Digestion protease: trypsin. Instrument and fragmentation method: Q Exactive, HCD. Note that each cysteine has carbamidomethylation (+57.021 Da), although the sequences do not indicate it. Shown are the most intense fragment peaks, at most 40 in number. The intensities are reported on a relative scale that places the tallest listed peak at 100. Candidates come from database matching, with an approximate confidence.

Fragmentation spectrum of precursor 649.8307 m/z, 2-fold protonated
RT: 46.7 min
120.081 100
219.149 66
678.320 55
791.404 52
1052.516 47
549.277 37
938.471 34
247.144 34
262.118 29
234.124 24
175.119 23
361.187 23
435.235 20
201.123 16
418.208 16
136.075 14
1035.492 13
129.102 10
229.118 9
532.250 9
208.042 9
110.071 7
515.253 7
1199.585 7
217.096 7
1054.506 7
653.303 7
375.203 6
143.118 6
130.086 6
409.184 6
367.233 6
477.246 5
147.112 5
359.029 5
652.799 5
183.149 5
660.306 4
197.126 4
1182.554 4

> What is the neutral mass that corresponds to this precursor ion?
Evaluating 2 × (m/z − 1.00728) gives 1297.647 Da.

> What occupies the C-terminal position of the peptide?
R (arginine).

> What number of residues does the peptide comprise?
Its length is 10 residues.

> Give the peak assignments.
175.119,y1
435.235,y3
549.277,y4
678.320,y5
791.404,y6
938.471,y7
1052.516,y8
1199.585,y9
247.144,b2
361.187,b3
418.208,y3-NH3
532.250,y4-NH3
660.306,y5-H2O
1035.492,y8-NH3
1182.554,y9-NH3
219.149,a2
234.124,FN-CO internal
262.118,FN internal
375.203,NFI internal
409.184,FNF internal
120.081,imm(F)
136.075,imm(Y)

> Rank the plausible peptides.
* VFNFIENPYR, probability 0.99

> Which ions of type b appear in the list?
b2 and b3.